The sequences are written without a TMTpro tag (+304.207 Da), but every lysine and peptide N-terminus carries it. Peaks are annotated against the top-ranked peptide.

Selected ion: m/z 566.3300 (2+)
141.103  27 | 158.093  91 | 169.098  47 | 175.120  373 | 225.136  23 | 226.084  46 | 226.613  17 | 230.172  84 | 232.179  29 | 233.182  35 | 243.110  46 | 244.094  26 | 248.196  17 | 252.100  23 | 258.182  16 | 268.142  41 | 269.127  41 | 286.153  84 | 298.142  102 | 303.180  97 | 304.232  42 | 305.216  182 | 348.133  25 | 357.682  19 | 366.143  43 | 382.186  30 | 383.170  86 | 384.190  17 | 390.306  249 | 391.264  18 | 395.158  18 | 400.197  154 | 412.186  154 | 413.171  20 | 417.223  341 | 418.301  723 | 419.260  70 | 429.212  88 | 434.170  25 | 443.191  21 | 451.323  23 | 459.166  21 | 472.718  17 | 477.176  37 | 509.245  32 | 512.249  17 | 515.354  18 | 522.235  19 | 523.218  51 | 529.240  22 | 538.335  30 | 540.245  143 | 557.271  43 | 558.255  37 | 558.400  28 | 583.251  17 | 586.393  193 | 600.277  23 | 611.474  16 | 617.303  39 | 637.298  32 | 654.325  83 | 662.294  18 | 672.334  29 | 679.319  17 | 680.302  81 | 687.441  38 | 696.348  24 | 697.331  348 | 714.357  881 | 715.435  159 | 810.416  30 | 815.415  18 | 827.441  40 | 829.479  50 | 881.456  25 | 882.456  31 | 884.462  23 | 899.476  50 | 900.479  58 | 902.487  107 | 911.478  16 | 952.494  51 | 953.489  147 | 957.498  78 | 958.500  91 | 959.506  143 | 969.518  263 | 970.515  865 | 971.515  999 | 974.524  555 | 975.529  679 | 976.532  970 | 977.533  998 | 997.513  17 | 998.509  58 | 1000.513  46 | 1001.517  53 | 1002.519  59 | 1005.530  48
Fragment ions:
- y1+, 175.12
- y2+, 303.18
- y3+, 417.22
- y5+, 617.30
- y6+, 714.36
- y6++, 357.68
- b1+, 418.30
- b2+, 515.35
- b3+, 586.39
- b4+, 715.44
- b5+, 829.48
- y1-NH3+, 158.09
- y2-NH3+, 286.15
- y3-NH3+, 400.20
- y4-NH3+, 529.24
- y5-NH3+, 600.28
- y6-H2O+, 696.35
- y6-NH3+, 697.33
- a1+, 390.31
- a3+, 558.40
- a4+, 687.44
- int. PAE, 298.14
- int. PAEN, 412.19
- int. AENQ, 443.19
- int. PAENQ, 540.25
- tag ion, 305.22
Match: LPAENQR
Reliability: firm, 99%
Modified residues: only the fixed ones
Formula: C42[13C]7H83N13[15N]2O15
Calculated monoisotopic mass: 1130.6369 Da
Bond coverage: 6 of 6
Protein match: Voltage-dependent P/Q-type calcium channel subunit alpha-1A (Cacna1a, P97445)
Residues: 2048-2054
Neutral mass: 1130.645 Da

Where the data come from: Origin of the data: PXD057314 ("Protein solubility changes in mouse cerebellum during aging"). The biological material was derived from Mus musculus. Recorded for this sample: run type: fraction series; material: cerebellum; fraction: 54. The digestion used trypsin. Instrument used: Orbitrap Exploris 480. Fragmentation used: HCD.